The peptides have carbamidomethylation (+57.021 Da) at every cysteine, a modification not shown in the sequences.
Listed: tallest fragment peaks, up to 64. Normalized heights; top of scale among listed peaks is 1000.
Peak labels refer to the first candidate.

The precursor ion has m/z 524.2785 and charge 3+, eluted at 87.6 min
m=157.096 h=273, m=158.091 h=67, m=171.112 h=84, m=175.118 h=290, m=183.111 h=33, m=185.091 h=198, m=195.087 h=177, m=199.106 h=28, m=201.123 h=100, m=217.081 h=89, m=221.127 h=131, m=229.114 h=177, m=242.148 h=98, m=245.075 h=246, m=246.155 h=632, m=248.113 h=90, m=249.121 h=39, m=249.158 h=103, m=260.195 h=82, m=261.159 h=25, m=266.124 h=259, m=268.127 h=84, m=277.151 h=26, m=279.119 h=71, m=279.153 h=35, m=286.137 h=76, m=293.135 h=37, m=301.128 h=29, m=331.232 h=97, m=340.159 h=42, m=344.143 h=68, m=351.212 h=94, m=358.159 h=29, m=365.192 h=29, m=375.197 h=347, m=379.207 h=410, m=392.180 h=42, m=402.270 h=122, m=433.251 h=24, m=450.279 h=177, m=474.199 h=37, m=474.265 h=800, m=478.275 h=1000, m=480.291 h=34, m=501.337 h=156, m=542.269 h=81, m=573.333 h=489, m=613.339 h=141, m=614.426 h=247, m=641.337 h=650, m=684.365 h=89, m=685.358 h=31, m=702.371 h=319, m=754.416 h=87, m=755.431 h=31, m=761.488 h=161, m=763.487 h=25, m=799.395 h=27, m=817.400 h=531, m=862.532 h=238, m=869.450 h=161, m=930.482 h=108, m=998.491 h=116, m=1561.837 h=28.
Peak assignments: 175.118: y1 +R, 246.155: y2 +A, 375.197: y3 +E, 474.265: y4 +V, 573.333: y5 +V, 702.371: y6 +E, 817.400: y7 +D, 930.482: y8 +L, 195.087: b2 +HG, 266.124: b3 +A, 379.207: b4 +I, 478.275: b5 +V, 641.337: b6 +Y, 754.416: b7 +L, 869.450: b8 +D, 998.491: b9 +E, 158.091: y1-NH3, 684.365: y6-H2O, 799.395: y7-H2O, 248.113: b3-H2O, 351.212: a4, 450.279: a5, 613.339: a6, 217.081: internal DE-CO, 242.148: internal GAI, 245.075: internal DE, 249.158: internal YL-CO, 277.151: internal YL, 344.143: internal DEV, 358.159: internal LDE, 392.180: internal YLD
Matches:
* HGAIVYLDEVVEAR: near certain, 99%
Modified residues: none; Precursor error: -0.9 ppm; Explained intensity: 73%; Bond coverage: 12 of 13; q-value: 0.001; Precursor neutral mass: 1569.814 Da

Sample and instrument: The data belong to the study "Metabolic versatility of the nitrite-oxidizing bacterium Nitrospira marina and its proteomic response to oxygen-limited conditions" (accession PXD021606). The sample was taken from Nitrospira marina Nb-295. Experimental condition: strain: Nb-295; material: cells. For digestion, trypsin was used. Measurements were performed with Q Exactive as the instrument.